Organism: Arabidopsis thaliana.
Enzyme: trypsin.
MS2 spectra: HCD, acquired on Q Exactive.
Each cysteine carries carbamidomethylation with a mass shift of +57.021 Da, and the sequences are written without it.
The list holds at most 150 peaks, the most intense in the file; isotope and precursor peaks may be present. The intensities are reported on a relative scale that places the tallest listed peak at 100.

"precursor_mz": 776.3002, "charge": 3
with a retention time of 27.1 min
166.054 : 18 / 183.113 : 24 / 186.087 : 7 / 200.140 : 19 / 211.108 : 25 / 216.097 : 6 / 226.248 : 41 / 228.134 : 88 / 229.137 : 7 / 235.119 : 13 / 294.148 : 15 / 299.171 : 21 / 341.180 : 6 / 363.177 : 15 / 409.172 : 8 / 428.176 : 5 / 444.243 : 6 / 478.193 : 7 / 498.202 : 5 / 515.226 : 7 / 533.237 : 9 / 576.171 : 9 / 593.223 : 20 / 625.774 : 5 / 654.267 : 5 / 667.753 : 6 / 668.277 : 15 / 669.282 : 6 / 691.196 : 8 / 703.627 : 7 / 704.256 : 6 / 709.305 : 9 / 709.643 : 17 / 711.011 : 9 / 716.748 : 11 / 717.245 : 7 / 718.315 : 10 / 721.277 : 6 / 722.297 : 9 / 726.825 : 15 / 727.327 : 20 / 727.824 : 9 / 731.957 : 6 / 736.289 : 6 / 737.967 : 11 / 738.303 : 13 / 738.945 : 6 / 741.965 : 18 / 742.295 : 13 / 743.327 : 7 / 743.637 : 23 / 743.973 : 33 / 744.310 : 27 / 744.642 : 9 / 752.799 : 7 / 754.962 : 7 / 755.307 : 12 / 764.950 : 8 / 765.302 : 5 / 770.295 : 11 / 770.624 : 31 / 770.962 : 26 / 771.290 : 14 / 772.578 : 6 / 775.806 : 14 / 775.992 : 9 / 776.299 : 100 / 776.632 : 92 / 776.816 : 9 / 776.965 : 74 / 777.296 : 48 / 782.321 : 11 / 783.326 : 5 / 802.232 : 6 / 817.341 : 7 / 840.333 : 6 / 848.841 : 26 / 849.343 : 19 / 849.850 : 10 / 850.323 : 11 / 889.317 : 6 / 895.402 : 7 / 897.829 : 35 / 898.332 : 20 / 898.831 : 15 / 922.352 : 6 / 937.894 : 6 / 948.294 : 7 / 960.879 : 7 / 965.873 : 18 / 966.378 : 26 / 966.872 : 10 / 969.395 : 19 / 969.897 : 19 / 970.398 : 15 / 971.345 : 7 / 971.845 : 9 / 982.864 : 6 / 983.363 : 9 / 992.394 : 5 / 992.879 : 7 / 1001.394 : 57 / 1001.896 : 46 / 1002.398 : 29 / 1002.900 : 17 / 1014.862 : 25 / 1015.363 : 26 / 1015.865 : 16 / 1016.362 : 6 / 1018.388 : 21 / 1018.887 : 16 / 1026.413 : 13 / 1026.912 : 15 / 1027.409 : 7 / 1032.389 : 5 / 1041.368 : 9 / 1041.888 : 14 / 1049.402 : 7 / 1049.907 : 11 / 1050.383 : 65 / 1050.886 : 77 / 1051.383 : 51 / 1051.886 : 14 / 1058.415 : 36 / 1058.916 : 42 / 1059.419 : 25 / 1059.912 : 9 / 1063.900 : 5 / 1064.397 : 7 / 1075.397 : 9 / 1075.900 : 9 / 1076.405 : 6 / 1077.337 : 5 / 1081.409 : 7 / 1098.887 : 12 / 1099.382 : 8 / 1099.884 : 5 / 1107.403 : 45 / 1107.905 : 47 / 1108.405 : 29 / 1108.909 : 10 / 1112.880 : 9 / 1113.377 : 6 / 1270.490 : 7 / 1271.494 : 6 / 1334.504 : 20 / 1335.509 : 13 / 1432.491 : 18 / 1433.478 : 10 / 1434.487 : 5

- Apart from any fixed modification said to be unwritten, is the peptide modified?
  Yes: oxidation on M5, phosphorylation on S16 and oxidation on M19.

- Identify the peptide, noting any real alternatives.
  INASM(+15.99)PHQPEEEEQDS(+79.97)DKM(+15.99) (98%)

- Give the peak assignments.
  y1 166.054, internal NA 186.087, a2 200.140, b2-NH3 211.108, b2 228.134, b2 13C 229.137, internal PH 235.119, y2 294.148, b3 299.171, internal PHQ 363.177, y3 409.172, y4-H3PO4 478.193, b5-H2O 515.226, b5 533.237, y4 576.171, y5-H3PO4 593.223, b11++ 625.774, y11-H3PO4++ 667.753, y5 691.196, y11++ 716.748, y11++ 13C 717.245, internal PHQPEE 718.315, y6-H3PO4 721.277, p-H3PO4+++ 743.637, p-H3PO4+++ 13C 743.973, p-H3PO4+++ 13C2 744.310, p-H3PO4+++ 13C3 744.642, p-CH4SO+++ 754.962, p-H2O+++ 770.295, p-NH3+++ 770.624, p-NH3+++ 13C 770.962, p-NH3+++ 13C2 771.290, p+++ 776.299, p+++ 13C 776.632, p+++ 13C2 776.965, p+++ 13C3 777.296, y6-NH3 802.232, y14-H3PO4++ 848.841, y14-H3PO4++ 13C 849.343, y14-H3PO4++ 13C2 849.850, y7-H3PO4 850.323, y14-NH3++ 889.317, b8 895.402, y14++ 897.829, y14++ 13C 898.332, y14++ 13C2 898.831, y15-H3PO4++ 922.352, y7 948.294, y16-H3PO4++ 965.873, y16-H3PO4++ 13C 966.378, y16-H3PO4++ 13C2 966.872, y15++ 971.345, y15++ 13C 971.845, y16-CH4SO++ 982.864, y16-CH4SO++ 13C 983.363, y17-H3PO4++ 1001.394, y17-H3PO4++ 13C 1001.896, y17-H3PO4++ 13C2 1002.398, y17-H3PO4++ 13C3 1002.900, y16++ 1014.862, y16++ 13C 1015.363, y16++ 13C2 1015.865, y16++ 13C3 1016.362, y17-H2O++ 1041.368, y17++ 1050.383, y17++ 13C 1050.886, y17++ 13C2 1051.383, y17++ 13C3 1051.886, y18-H3PO4++ 1058.415, y18-H3PO4++ 13C 1058.916, y18-H3PO4++ 13C2 1059.419, y18-H3PO4++ 13C3 1059.912, y18-CH4SO++ 1075.397, y18-CH4SO++ 13C 1075.900, y18-CH4SO++ 13C2 1076.405, y8 1077.337, b18++ 1081.409, y18-NH3++ 1098.887, y18-NH3++ 13C 1099.382, y18-NH3++ 13C2 1099.884, y18++ 1107.403, y18++ 13C 1107.905, y18++ 13C2 1108.405, y18++ 13C3 1108.909, y11-H3PO4 1334.504, y11-H3PO4 13C 1335.509, y11 1432.491

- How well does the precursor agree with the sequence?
  That is an error of +0.9 ppm, since the calculated m/z is 776.2995.